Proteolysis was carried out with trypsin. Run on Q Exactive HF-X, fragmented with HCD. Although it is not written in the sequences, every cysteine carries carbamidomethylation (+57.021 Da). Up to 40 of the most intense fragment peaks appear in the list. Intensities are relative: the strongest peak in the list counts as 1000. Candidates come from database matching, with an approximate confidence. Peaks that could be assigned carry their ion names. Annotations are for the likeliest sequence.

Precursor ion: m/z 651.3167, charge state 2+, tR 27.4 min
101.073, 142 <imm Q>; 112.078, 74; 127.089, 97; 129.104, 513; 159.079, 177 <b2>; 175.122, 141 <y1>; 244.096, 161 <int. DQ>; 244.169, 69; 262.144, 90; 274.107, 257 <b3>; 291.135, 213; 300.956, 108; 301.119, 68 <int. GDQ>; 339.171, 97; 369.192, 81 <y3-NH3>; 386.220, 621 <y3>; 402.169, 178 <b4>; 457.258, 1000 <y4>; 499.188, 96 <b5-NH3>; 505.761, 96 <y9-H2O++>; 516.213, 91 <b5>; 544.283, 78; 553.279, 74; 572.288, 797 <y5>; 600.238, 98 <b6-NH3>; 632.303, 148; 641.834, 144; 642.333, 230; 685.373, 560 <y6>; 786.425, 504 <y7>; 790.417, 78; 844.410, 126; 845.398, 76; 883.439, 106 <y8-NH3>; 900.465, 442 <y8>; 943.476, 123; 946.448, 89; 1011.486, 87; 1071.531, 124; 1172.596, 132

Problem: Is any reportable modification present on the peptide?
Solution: No, none.

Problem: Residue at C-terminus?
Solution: That is arginine (R).

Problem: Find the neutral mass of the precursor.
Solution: 1300.619 Da. Working: subtract the proton mass 1.00728 from the m/z, then multiply by 2.

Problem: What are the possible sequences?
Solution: {"TGDQNTLDAPNR": 0.99}

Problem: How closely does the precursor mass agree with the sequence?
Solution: Against the calculated m/z of 651.3077, the error is +13.9 ppm.

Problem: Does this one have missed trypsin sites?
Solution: None.

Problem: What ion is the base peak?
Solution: m/z 457.258 is labelled y4, which refers to the last 4 residues (APNR), charge 1+.